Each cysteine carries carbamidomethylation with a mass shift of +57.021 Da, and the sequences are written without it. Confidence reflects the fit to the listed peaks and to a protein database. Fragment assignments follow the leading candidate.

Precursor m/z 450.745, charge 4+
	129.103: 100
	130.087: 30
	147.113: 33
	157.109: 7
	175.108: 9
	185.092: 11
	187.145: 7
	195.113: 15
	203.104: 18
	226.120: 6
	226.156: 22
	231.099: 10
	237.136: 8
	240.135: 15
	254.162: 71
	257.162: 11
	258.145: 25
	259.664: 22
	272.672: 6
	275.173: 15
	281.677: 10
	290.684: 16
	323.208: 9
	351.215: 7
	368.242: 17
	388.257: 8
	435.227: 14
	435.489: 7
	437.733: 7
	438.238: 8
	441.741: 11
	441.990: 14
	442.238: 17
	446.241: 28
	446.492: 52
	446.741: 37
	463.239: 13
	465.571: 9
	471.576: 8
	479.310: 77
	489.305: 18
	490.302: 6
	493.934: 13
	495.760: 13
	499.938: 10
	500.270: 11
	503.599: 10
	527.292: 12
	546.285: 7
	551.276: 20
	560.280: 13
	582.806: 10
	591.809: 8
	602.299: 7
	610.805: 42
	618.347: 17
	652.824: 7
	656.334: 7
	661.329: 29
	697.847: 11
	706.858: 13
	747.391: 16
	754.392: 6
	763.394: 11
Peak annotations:
129.103 → y_1-H2O
479.310 → b_4
254.162 → b_2
446.492 → precursor-NH3 4+
610.805 → y_10 2+
446.741 → precursor-NH3 4+ M+1
147.113 → y_1
130.087 → y_1-NH3
661.329 → y_11 2+
446.241 → precursor-H2O 4+
258.145 → y_2-NH3
226.156 → internal PK
551.276 → y_9-H2O 2+
203.104 → internal TT
489.305 → y_4
618.347 → y_5
290.684 → b_5 2+
747.391 → y_6
275.173 → y_2
195.113 → internal PP
560.280 → y_9 2+
495.760 → y_8 2+
706.858 → b_12 2+
463.239 → b_8 2+
527.292 → b_9 2+
185.092 → internal TT-H2O
763.394 → b_13 2+
257.162 → y_2-H2O
697.847 → b_12-H2O 2+
582.806 → b_10-H2O 2+
281.677 → b_5-H2O 2+
231.099 → internal TE
175.108 → internal TT-CO
323.208 → internal PPK
591.809 → b_10 2+
237.136 → b_2-NH3
388.257 → y_3
471.576 → b_12 3+
656.334 → b_11 2+
602.299 → y_10-NH3 2+
351.215 → b_3
652.824 → y_11-NH3 2+
754.392 → b_13-H2O 2+
Match: RPPKTTEDKEETIQK
Confidence: 0.99
Modifications: none | Formula: C76H130N22O28 | Theoretical neutral mass: 1798.9425 Da | Matched intensity: 80% | Protein: DNA-directed RNA polymerase III subunit RPC7-like (POLR3GL, Q9BT43) | Protein's organism: Homo sapiens | Stretches of unproven order: R1-P2

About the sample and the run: Material from Homo sapiens was analysed. The peptides come from proteins digested with trypsin. The fragmentation method was HCD.